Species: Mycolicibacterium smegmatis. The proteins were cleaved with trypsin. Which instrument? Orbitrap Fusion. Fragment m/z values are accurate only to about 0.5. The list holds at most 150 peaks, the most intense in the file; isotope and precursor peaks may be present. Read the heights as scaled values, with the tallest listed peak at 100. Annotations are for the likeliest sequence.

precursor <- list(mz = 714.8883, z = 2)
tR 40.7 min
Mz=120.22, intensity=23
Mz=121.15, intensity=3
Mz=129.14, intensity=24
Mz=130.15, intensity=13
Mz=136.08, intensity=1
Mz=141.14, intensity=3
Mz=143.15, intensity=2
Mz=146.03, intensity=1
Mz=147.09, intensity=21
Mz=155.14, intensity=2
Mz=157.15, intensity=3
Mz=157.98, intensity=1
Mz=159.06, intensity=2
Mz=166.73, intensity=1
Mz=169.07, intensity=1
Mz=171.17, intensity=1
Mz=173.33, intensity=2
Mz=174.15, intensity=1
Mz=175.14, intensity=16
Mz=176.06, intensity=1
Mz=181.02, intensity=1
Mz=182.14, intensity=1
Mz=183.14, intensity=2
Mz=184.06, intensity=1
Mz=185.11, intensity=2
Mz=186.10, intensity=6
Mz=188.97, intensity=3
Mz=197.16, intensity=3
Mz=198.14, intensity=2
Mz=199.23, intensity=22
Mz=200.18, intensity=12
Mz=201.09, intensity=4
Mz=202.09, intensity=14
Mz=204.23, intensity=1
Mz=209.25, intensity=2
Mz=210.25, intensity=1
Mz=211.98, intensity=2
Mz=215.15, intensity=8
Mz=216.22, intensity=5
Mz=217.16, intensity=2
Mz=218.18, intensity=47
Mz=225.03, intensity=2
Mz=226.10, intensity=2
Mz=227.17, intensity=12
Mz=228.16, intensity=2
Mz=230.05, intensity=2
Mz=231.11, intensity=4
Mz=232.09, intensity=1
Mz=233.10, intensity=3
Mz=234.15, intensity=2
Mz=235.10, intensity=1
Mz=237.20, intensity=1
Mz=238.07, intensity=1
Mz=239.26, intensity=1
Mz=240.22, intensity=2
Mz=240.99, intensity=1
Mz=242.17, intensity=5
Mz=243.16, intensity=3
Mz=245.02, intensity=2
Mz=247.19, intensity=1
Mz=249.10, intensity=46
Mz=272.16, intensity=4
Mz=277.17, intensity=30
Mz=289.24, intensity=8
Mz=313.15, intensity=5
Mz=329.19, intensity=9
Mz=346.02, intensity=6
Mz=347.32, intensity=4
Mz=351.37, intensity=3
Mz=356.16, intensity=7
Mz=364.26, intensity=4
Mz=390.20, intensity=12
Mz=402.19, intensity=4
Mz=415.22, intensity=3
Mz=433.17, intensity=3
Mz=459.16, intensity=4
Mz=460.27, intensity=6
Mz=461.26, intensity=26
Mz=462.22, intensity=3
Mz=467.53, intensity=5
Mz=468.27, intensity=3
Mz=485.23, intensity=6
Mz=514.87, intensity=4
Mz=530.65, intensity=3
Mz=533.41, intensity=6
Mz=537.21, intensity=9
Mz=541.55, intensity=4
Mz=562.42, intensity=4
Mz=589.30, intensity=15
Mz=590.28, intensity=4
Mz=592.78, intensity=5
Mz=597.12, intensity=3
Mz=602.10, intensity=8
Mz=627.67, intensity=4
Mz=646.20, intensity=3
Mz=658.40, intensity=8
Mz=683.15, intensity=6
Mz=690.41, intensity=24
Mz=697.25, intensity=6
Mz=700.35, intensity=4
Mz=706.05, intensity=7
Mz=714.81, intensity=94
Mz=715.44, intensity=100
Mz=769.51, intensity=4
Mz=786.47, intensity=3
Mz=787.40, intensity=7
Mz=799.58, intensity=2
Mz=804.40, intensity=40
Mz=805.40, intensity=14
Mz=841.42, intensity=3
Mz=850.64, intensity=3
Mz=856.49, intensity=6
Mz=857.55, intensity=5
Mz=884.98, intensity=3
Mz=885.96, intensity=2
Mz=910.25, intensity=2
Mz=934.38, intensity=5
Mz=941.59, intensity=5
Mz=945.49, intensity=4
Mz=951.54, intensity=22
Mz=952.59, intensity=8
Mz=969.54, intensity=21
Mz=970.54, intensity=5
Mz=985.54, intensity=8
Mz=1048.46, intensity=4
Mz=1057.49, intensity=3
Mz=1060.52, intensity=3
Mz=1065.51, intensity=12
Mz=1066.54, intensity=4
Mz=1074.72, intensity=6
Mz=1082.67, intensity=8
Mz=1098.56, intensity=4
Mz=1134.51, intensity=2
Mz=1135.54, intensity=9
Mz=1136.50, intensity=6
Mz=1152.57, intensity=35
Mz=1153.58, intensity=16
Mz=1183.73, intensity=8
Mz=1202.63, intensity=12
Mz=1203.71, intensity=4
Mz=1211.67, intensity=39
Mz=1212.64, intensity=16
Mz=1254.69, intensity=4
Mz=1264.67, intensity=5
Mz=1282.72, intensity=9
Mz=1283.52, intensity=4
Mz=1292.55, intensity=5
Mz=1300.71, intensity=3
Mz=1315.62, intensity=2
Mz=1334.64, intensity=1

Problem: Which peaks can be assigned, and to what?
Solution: y1+ +K = 147.09 | y2+ +A = 218.18 | y4+ +LE = 460.27 | y5+ +E = 589.30 | y8+ +ARE = 945.49 | y10+ +EQ = 1202.63 | y10++ = 602.10 | y11+ +L = 1315.62 | y11++ = 658.40 | b2+ +LL = 227.17 | b3+ +E = 356.16 | b8+ = 969.54 | b8++ = 485.23 | b9+ +L = 1082.67 | b10+ +E = 1211.67 | b11+ +A = 1282.72 | y1-H2O+ = 129.14 | y3-H2O+ = 329.19 | y6-H2O+ = 700.35 | y7-H2O+ = 856.49 | b2-H2O+ = 209.25 | b8-H2O+ = 951.54 | b9-NH3+ = 1065.51 | b11-H2O+ = 1264.67 | a2+ = 199.23 | a11+ = 1254.69 | y9++ or b5-H2O+ = 537.21 | prec-H2O++ = 706.05 | y5+ isotope = 590.28 | b8-H2O+ isotope = 952.59 | b8+ isotope = 970.54 | b9-NH3+ isotope = 1066.54 | y10+ isotope = 1203.71 | b10+ isotope = 1212.64 | b11+ isotope = 1283.52

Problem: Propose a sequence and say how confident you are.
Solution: LLEQAREELEAK - 99%